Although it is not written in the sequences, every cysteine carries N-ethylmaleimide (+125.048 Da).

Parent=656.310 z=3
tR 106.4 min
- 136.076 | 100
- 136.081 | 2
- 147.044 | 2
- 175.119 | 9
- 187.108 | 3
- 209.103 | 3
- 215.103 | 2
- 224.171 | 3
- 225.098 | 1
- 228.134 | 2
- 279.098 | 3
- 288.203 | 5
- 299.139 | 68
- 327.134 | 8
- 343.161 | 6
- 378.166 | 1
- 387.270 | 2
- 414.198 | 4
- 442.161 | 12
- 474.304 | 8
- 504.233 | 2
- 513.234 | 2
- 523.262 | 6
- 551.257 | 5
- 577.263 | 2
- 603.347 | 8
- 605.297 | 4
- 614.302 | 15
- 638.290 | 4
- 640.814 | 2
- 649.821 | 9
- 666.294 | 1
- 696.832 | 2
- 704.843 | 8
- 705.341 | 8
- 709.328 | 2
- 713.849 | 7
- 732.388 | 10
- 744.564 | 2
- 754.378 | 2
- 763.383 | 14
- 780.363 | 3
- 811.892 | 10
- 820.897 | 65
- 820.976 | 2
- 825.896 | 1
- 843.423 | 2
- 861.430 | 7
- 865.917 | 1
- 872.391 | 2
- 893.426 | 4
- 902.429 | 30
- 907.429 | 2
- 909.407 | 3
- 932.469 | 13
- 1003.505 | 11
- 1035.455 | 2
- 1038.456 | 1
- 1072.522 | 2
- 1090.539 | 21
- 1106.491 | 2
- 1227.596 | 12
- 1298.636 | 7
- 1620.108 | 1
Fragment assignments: 175.119 -> y1 +R | 288.203 -> y2 +L | 387.270 -> y3 +V | 474.304 -> y4 +S | 603.347 -> y5 +E | 732.388 -> y6 +E | 861.430 -> y7 +E | 932.469 -> y8 +A | 1003.505 -> y9 +A | 1090.539 -> y10 +S | 1227.596 -> y11 +H | 614.302 -> y11^2+ | 1298.636 -> y12 +A | 649.821 -> y12^2+ | 713.849 -> y13^2+ +Q | 763.383 -> y14^2+ +V | 820.897 -> y15^2+ +D | 902.429 -> y16^2+ +Y | 327.134 -> b2 +YY | 442.161 -> b3 +D | 1035.455 -> b9 | 1106.491 -> b10 +A | 843.423 -> y7-H2O | 1072.522 -> y10-H2O | 605.297 -> y11-H2O^2+ | 640.814 -> y12-H2O^2+ | 704.843 -> y13-H2O^2+ | 705.341 -> y13-NH3^2+ | 754.378 -> y14-H2O^2+ | 811.892 -> y15-H2O^2+ | 893.426 -> y16-H2O^2+ | 299.139 -> a2 | 187.108 -> int(SV) | 209.103 -> int(AH) | 215.103 -> int(DV) | 225.098 -> int(HS) | 228.134 -> int(VQ) | 279.098 -> int(YD) | 343.161 -> int(DVQ) | 378.166 -> int(YDV) | 414.198 -> int(DVQA) | 136.076 -> imm. Y
Plausible peptides:
1. YYDVQAHSAAEEESVLR (99%)
Calculated mass: 1965.9068 Da
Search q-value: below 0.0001
Source protein: Phosphoribosylformylglycinamidine synthase (Pfas, P35421)
Taxon: Drosophila melanogaster
Precursor neutral mass: 1965.908 Da

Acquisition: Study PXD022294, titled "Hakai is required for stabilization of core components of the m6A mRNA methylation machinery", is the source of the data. Taxon: Drosophila melanogaster. Proteins were proteolysed with trypsin. Peptides were fragmented with HCD and the spectra were recorded on Q Exactive Plus.